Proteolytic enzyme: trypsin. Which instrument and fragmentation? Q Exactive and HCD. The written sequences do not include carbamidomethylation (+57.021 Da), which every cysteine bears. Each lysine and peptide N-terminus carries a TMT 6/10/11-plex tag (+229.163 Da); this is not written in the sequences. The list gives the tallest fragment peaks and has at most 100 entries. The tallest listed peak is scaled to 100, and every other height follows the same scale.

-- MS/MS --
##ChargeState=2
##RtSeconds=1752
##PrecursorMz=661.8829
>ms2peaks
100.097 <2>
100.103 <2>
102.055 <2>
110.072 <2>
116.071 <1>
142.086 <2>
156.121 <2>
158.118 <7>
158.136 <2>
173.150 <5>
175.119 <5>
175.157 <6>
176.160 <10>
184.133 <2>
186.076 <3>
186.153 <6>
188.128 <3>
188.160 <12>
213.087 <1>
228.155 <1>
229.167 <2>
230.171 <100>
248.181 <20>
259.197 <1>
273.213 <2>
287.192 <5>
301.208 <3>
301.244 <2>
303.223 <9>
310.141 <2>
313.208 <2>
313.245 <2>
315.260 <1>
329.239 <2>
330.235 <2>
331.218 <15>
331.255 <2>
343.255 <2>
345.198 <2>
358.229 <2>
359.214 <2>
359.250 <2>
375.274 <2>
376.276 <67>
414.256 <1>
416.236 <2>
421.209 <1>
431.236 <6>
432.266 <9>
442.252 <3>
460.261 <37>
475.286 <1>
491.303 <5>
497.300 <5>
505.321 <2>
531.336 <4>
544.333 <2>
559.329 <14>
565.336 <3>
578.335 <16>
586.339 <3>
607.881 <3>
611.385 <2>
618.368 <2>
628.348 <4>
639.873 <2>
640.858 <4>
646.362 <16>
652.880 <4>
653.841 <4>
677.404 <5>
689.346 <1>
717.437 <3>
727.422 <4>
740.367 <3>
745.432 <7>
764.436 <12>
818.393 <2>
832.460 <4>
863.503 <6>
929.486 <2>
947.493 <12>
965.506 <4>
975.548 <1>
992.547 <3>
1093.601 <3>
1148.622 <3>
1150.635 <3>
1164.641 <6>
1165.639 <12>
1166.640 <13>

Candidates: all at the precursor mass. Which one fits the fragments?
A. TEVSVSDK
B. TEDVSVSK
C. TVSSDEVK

A, i.e. TEVSVSDK.

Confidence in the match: almost certain
Matched peaks:
376.276,y1+ +K
491.303,y2+ +D
578.335,y3+ +S
677.404,y4+ +V
764.436,y5+ +S
863.503,y6+ +V
992.547,y7+ +E
331.218,b1+ +T
460.261,b2+ +E
559.329,b3+ +V
646.362,b4+ +S
745.432,b5+ +V
832.460,b6+ +S
947.493,b7+ +D
359.250,y1-NH3+
442.252,b2-H2O+
628.348,b4-H2O+
727.422,b5-H2O+
929.486,b7-H2O+
303.223,a1+
432.266,a2+
531.336,a3+
618.368,a4+
717.437,a5+
652.880,precursor-H2O++
102.055,immonium E
230.171,intact tag